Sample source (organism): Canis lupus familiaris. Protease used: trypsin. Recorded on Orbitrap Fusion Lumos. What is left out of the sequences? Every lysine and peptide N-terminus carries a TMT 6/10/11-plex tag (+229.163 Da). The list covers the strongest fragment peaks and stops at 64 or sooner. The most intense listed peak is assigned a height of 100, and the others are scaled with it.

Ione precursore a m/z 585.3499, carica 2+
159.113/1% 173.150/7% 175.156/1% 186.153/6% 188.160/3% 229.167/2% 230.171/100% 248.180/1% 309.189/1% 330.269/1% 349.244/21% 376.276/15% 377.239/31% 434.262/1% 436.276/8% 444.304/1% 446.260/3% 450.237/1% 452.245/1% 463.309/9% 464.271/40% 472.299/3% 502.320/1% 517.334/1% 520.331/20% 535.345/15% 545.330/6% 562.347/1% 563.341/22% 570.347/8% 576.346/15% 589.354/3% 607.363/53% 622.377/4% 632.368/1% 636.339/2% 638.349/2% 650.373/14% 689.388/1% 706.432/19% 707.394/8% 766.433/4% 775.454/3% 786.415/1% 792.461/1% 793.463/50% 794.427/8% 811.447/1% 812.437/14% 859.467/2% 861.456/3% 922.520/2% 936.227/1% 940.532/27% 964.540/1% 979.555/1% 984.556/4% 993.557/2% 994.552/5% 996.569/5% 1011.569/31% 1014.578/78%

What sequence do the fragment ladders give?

The precursor at m/z 585.3499 with charge 2+ has a neutral mass of 1168.685 Da.

y fragments, read from the C-terminus, starting with one water and one proton (19.018):
y1 376.276: +357.258 = K(+229.16)
y2 463.309: +87.033 = S
y3 520.331: +57.022 = G
y4 607.363: +87.032 = S
y5 706.432: +99.069 = V
y6 793.463: +87.031 = S
The gap from the last y ion to the whole peptide (MH+) is 376.23, which corresponds to F with the terminal +229.16

Start at 1.007 (a proton) and follow the b series from the N-terminus:
b1 377.239: +376.232 = F with the terminal +229.16
b2 464.271: +87.032 = S
b3 563.341: +99.070 = V
b4 650.373: +87.032 = S
b5 707.394: +57.021 = G
b6 794.427: +87.033 = S
Interval from the last b ion to the full peptide (MH+ less H2O): 357.25 = K(+229.16)

For the matched peptide, FSVSGSK, the calculated mass is 1168.686 Da.

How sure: 99%
Peak identities: 376.276 is y1; 463.309 is y2; 520.331 is y3; 607.363 is y4; 706.432 is y5; 793.463 is y6; 377.239 is b1; 464.271 is b2; 563.341 is b3; 650.373 is b4; 707.394 is b5; 794.427 is b6; 502.320 is y3-H2O; 589.354 is y4-H2O; 775.454 is y6-H2O; 446.260 is b2-H2O; 545.330 is b3-H2O; 632.368 is b4-H2O; 689.388 is b5-H2O; 349.244 is a1; 436.276 is a2; 535.345 is a3; 622.377 is a4; 766.433 is a6; 576.346 is precursor-H2O 2+; 230.171 is tag ion